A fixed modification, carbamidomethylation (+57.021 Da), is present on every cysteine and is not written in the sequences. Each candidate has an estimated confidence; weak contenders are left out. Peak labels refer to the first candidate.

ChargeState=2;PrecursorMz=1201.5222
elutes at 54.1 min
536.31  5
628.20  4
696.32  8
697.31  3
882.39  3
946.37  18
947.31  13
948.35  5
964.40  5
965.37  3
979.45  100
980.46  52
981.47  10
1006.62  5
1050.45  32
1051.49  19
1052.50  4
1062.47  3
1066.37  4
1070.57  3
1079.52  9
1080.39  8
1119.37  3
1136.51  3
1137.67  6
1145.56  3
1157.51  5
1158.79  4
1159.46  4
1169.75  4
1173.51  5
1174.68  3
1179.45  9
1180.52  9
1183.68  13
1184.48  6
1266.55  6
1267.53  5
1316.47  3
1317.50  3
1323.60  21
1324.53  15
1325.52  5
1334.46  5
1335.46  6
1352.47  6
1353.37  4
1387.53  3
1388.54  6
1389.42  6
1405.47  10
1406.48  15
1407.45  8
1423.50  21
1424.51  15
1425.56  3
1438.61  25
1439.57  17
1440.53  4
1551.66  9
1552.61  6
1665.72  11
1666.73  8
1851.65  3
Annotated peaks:
ion	m/z
y4	536.31
y5 +C	696.32
y6 +W	882.39
y7 +P	979.45
y8 +A	1050.45
y9 +E	1179.45
y10 +S	1266.55
y11 +G	1323.60
y12 +D	1438.61
y13 +L	1551.66
y14 +N	1665.72
y16(2+) +CW	1006.62
b7	964.40
b8 +D	1079.52
b9 +G	1136.51
b11 +SE	1352.47
b12 +A	1423.50
b7-H2O	946.37
b8-NH3	1062.47
b9-NH3	1119.37
b11-H2O	1334.46
b11-NH3	1335.46
b12-H2O	1405.47
b12-NH3	1406.48
y5 isotope	697.31
b7 isotope	965.37
y7 isotope	980.46
y8 isotope	1051.49
y10 isotope	1267.53
y11 isotope	1324.53
b11 isotope	1353.37
b12-NH3 isotope	1407.45
b12 isotope	1424.51
y12 isotope	1439.57
y13 isotope	1552.61
y14 isotope	1666.73
Candidates:
1. ENFCWNLDGSEAPWCFTLR (99%)
Modifications: only the fixed ones; Calculated monoisotopic mass: 2401.0256 Da; Precursor mass error: +1.8 ppm; Intensity explained: 77%; Backbone bonds with an ion: 12 of 18; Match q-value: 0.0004; Precursor neutral mass: 2401.030 Da; Residues the ladder does not order: E1-F3, C4-W5, F16-R19

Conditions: The sample: run type: standard; material: synthetic tryptic peptide pool. Recorded with CID fragmentation (instrument: Orbitrap Fusion ETD). The fragment scans are low resolution (about ±0.5 m/z). The peptides are synthetic standards.